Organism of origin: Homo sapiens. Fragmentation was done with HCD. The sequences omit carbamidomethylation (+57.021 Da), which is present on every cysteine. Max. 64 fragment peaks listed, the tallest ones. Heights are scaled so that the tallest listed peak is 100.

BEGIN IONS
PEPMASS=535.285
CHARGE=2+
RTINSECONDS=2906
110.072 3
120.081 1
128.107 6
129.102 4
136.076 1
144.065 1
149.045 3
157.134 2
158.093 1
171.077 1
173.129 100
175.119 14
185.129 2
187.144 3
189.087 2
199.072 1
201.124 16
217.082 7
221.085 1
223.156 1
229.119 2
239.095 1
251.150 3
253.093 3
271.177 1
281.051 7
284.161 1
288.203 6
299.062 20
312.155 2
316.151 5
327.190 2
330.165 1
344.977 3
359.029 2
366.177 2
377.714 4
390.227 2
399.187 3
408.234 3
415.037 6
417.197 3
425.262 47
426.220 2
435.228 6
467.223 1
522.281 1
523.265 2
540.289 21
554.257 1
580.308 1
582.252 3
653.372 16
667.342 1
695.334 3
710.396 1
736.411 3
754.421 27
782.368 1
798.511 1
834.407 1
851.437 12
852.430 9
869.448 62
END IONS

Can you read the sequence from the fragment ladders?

Charge 2+ and m/z 535.285 put the neutral mass of the precursor at 1068.555 Da.

y-ion ladder, read starting at the C-terminus, from H2O plus a proton (19.018):
y1 175.119: +156.101 = R
y2 288.203: +113.084 = L/I
y3 425.262: +137.059 = H
y4 540.289: +115.027 = D
y5 653.372: +113.083 = L/I
y6 754.421: +101.049 = T
y7 869.448: +115.027 = D
Mass difference, last y ion to MH+: 200.11 = perhaps L/I + S, or T + V (order unknown)

b ladder (N-terminus first), start = proton (1.007):
b2 201.124: +200.117 = perhaps L/I + S, or T + V (order unknown)
b3 316.151: +115.027 = D
b4 417.197: +101.046 = T
b? 782.368: +365.171 = a gap of unknown composition
Beyond the last b ion, up to the whole peptide (MH+, less water): 269.18 = perhaps L/I + R (order unknown)

The steps fix <gap 200.117>DTLDHLR, where a mass stands for residues that they leave open. L is written for L/I.

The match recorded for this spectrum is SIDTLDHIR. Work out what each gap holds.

SI weighs 200.116, for the gap of 200.117.
Peptide mass: 1068.556 Da (calculated).

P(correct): 0.99
Peaks accounted for:
m/z 173.129: a(2)
m/z 869.448: y(7)
m/z 425.262: y(3)
m/z 754.421: y(6)
m/z 540.289: y(4)
m/z 201.124: b(2)
m/z 653.372: y(5)
m/z 175.119: y(1)
m/z 851.437: y(7)-H2O
m/z 852.430: y(7)-NH3
m/z 217.082: internal DT
m/z 288.203: y(2)
m/z 435.228: y(7)²⁺
m/z 316.151: b(3)
m/z 377.714: y(6)²⁺
m/z 736.411: y(6)-H2O
m/z 417.197: b(4)
m/z 399.187: b(4)-H2O
m/z 251.150: internal HI
m/z 253.093: internal DH
m/z 110.072: immonium H
m/z 408.234: y(3)-NH3
m/z 366.177: internal LDH
m/z 312.155: internal IDT-H2O
m/z 189.087: internal DT-CO
m/z 523.265: y(4)-NH3
m/z 327.190: y(5)²⁺
m/z 229.119: internal ID
m/z 426.220: y(7)-H2O²⁺
m/z 467.223: internal TLDH
m/z 522.281: y(4)-H2O
m/z 223.156: internal HI-CO
m/z 199.072: internal DT-H2O
m/z 158.093: y(1)-NH3
m/z 271.177: y(2)-NH3
m/z 330.165: internal IDT
m/z 782.368: b(7)